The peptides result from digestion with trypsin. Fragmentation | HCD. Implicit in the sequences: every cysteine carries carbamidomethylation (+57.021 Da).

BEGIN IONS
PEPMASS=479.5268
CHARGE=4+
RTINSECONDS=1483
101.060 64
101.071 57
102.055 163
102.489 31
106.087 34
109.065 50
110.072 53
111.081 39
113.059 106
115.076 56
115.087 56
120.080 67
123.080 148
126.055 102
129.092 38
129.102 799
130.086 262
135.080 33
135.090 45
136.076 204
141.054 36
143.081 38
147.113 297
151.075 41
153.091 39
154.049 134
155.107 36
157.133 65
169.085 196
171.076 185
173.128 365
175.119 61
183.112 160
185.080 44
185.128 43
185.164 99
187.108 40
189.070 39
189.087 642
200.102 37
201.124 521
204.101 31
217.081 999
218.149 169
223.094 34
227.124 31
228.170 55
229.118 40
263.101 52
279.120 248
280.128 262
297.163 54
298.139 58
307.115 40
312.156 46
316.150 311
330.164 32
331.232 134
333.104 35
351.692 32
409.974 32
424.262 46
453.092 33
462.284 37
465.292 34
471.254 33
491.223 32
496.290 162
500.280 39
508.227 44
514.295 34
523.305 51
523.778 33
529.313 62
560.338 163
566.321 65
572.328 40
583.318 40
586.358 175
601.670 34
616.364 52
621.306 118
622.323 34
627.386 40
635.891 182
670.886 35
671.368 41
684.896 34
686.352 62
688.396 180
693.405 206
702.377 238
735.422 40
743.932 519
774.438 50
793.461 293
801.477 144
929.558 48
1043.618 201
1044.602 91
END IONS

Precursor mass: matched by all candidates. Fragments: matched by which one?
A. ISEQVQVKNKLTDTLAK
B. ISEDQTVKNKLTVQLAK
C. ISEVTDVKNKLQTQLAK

C.

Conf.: 0.99
Fragment assignments: 147.113 y1 +K; 218.149 y2 +A; 331.232 y3 +L; 560.338 y5 +TQ; 688.396 y6 +Q; 801.477 y7 +L; 465.292 y8++ +K; 1043.618 y9 +N; 586.358 y10++ +K; 635.891 y11++ +V; 424.262 y11+++; 693.405 y12++ +D; 743.932 y13++ +T; 496.290 y13+++; 793.461 y14++ +V; 529.313 y14+++; 572.328 y15+++ +E; 201.124 b2 +IS; 330.164 b3 +E; 129.102 y1-H2O; 130.086 y1-NH3; 671.368 y6-NH3; 627.386 y11-NH3++; 684.896 y12-NH3++; 735.422 y13-NH3++; 183.112 b2-H2O; 312.156 b3-H2O; 173.128 a2; 298.139 int SEV-H2O; 316.150 int SEV; 471.254 int LQTQ; 101.071 immonium Q; 102.055 immonium E